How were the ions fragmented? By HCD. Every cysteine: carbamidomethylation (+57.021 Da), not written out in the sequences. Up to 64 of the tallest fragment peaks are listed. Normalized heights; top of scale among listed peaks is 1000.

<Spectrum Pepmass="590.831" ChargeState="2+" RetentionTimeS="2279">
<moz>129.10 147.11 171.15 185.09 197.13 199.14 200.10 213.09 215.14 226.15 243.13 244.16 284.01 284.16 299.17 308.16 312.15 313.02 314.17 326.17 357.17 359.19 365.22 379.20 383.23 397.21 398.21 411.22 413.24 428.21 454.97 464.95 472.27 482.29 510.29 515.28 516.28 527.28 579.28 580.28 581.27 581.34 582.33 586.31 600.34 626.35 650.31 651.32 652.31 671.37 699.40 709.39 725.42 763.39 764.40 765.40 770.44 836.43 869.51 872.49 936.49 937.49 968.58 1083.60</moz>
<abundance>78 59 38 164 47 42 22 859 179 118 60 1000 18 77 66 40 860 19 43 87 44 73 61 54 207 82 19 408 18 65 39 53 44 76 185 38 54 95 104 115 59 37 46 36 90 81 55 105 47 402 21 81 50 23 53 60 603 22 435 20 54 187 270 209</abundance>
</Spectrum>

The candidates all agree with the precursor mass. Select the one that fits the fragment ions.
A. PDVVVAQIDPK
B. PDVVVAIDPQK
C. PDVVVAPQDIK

Select A (PDVVVAQIDPK). Count of matched b and y ions: 16 for A, 12 for B and 12 for C.

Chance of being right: 99%
Ions assigned: 147.11 [y1]; 244.16 [y2]; 359.19 [y3]; 472.27 [y4]; 600.34 [y5]; 671.37 [y6]; 770.44 [y7]; 869.51 [y8]; 968.58 [y9]; 1083.60 [y10]; 213.09 [b2]; 312.15 [b3]; 411.22 [b4]; 510.29 [b5]; 709.39 [b7]; 937.49 [b9]; 129.10 [y1-H2O]; 226.15 [y2-H2O]; 185.09 [a2]; 284.16 [a3]; 383.23 [a4]; 482.29 [a5]; 171.15 [internal VV-CO]; 199.14 [internal VV]; 200.10 [internal AQ]; 299.17 [internal VAQ]; 314.17 [internal DVV]; 326.17 [internal IDP]; 357.17 [internal QID]; 413.24 [internal DVVV]; 428.21 [internal AQID]